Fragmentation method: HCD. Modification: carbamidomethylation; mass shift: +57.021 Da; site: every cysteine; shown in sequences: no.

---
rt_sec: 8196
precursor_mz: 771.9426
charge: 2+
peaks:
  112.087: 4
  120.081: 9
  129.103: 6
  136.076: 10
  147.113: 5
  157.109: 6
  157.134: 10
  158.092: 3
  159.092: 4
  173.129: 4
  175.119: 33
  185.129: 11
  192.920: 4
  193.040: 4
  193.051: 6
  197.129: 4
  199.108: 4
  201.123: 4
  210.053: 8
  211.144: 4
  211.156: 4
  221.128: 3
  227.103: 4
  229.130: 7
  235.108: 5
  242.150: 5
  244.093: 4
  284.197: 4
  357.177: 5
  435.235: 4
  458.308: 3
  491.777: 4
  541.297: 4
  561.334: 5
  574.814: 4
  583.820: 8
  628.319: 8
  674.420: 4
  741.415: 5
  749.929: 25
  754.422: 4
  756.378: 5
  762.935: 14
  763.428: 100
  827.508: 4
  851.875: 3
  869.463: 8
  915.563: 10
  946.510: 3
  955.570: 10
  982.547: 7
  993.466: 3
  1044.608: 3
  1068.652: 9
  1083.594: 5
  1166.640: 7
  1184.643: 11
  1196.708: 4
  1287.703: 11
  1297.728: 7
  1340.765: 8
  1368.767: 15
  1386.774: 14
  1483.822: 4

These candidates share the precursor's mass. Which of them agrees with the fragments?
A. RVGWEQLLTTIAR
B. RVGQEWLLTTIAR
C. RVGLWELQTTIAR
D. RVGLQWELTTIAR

It is A, RVGWEQLLTTIAR. Matched b and y ion counts: 17 for A, 14 for B, 11 for C and 13 for D.

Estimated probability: 99%
Ions assigned: 112.087 -> imm(R-NH3) | 157.109 -> y1-H2O | 157.134 -> int. IA-CO | 158.092 -> y1-NH3 | 159.092 -> imm(W) | 175.119 -> y1 | 185.129 -> int. IA | 229.130 -> y2-NH3 | 242.150 -> int. QL | 435.235 -> b7^2+ | 491.777 -> b8^2+ | 561.334 -> y5 | 583.820 -> b10-H2O^2+ | 628.319 -> b5 | 674.420 -> y6 | 756.378 -> b6 | 762.935 -> precursor-H2O^2+ | 763.428 -> precursor-NH3^2+ | 869.463 -> b7 | 915.563 -> y8 | 982.547 -> b8 | 1044.608 -> y9 | 1083.594 -> b9 | 1166.640 -> b10-H2O | 1184.643 -> b10 | 1287.703 -> y11 | 1297.728 -> b11 | 1340.765 -> a12 | 1368.767 -> b12 | 1386.774 -> y12